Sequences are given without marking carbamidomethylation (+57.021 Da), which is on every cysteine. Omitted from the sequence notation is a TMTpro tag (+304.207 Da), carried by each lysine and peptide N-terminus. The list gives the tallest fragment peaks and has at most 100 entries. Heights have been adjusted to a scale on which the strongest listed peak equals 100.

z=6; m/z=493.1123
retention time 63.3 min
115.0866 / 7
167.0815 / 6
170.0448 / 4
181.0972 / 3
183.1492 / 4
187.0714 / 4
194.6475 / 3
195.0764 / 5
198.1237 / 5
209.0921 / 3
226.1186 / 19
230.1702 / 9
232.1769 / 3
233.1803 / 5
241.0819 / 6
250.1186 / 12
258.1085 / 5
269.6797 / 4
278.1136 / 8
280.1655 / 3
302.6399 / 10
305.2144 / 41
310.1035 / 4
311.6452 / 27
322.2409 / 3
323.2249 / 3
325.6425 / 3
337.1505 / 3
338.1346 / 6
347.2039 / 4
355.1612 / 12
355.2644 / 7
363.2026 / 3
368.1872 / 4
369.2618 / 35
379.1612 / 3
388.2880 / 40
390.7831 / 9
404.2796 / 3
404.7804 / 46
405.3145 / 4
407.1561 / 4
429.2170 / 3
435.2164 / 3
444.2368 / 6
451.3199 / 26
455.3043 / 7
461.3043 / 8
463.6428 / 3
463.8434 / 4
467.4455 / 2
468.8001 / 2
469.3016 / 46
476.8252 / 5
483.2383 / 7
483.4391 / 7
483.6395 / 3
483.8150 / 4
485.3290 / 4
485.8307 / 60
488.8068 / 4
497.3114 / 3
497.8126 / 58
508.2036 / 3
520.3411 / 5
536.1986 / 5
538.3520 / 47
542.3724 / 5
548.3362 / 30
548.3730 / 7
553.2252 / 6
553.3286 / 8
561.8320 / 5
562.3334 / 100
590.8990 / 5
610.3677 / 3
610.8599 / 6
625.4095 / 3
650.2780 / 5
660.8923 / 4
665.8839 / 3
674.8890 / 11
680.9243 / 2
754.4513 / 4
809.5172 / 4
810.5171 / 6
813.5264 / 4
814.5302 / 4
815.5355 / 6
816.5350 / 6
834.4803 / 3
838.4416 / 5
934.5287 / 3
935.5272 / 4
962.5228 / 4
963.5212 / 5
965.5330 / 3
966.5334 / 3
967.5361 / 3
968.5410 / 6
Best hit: KAEGEPQEES(+79.97)PLKSK (99%)
Molecular formula: C102[13C]28H218N23[15N]8O42P
Monoisotopic mass: 2952.6315 Da
Precursor mass error: -0.5 ppm
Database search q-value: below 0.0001
Source protein: Bcl-2-associated transcription factor 1 (BCLAF1, Q9NYF8)
Observed mass: 2952.630 Da
Marked peaks: 187.0714 internal EG, 198.1237 internal PQ-CO, 226.1186 internal PQ, 258.1085 internal QE, 269.6797 y2(2+), 305.2144 cleaved tag, 337.1505 internal EPQ-H2O, 355.1612 internal EPQ, 369.2618 b1(2+), 404.7804 b2(2+), 451.3199 y1, 469.3016 b3(2+), 476.8252 y3-H2O(2+), 485.8307 y3(2+), 488.8068 b4-H2O(2+), 497.8126 b4(2+), 520.3411 y2-H2O, 538.3520 y2, 542.3724 y4(2+), 553.3286 b5-H2O(2+), 562.3334 b5(2+), 590.8990 y5(2+), 610.8599 b6(2+), 625.4095 y6-H3PO4(2+), 665.8839 b7-H2O(2+), 674.8890 b7(2+), 754.4513 y8-H3PO4(2+), 838.4416 b10-H3PO4(2+)

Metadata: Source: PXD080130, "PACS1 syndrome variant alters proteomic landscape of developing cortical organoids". Species: Homo sapiens. Protease used: trypsin. MS instrument: Orbitrap Fusion Lumos | fragmentation: HCD.